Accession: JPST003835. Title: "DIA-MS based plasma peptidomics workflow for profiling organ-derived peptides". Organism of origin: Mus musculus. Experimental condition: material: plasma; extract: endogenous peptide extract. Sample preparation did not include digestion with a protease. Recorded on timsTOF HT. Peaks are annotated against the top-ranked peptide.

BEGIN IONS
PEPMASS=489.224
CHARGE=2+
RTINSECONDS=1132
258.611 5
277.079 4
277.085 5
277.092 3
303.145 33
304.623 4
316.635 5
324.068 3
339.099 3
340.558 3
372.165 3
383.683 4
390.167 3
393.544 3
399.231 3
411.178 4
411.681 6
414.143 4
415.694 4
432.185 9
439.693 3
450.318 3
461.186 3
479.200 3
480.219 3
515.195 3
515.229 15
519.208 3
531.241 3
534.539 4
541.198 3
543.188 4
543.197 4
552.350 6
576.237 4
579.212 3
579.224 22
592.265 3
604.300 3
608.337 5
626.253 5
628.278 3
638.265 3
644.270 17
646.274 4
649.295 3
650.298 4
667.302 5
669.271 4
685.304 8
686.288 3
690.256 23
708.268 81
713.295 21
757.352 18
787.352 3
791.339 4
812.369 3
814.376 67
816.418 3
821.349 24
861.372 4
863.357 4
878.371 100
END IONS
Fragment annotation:
  277.085 int. EM(ox)
  303.145 y2
  390.167 int. IEM(ox)
  411.178 y6++
  414.143 int. M(ox)EH
  432.185 y3
  439.693 y7++
  480.219 prec-H2O++
  515.229 y4-CH4SO
  519.208 int. IEM(ox)E
  543.188 int. EM(ox)EH
  579.224 y4
  644.270 y5-CH4SO
  690.256 y5-H2O
  708.268 y5
  757.352 y6-CH4SO
  812.369 b7
  814.376 y7-CH4SO
  821.349 y6
  878.371 y7
Candidate peptides: {"VGIEM(ox)EHF": 0.99}
Modifications: oxidation on M5 | Chemical formula: C43H64N10O14S | Cleavages seen: 7 of 7 | Precursor neutral mass: 976.433 Da | Residues the ladder does not order: none